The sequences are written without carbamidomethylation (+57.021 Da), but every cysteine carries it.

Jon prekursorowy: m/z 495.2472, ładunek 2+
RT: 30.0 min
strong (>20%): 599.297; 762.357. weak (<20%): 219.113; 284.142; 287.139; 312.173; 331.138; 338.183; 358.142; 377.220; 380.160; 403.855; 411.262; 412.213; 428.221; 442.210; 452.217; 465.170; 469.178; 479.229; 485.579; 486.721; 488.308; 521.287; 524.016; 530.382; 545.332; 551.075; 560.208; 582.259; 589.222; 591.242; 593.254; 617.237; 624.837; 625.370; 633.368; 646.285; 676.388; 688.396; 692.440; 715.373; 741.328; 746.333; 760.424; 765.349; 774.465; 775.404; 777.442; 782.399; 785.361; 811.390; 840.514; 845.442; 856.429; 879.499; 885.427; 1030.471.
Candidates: {"NIYFNYR": "secure"}
Modifications: none | Molecular formula: C47H64N12O12 | Share of listed intensity explained: 49% | Backbone bonds with an ion: 4 of 6 | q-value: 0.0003 | Organism: Flavobacterium johnsoniae | Measured neutral mass: 988.480 Da
Fragment ions: y2 = 338.183, y3 = 452.217, y4 = 599.297, y5 = 762.357, y4-NH3 = 582.259

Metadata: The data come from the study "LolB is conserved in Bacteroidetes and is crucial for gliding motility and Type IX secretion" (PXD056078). Sampled organism(s): Flavobacterium johnsoniae. Membranes pelleted by ultracentrifugation, inner membrane solubilized with N-lauroylsarcosine; FASP trypsin digestion; nanoElute2 60 min gradient, C18 25 cm column; timsTOF Pro PASEF; PEAKS label-free quantification. Proteins were digested with trypsin. Acquisition was done on timsTOF Pro.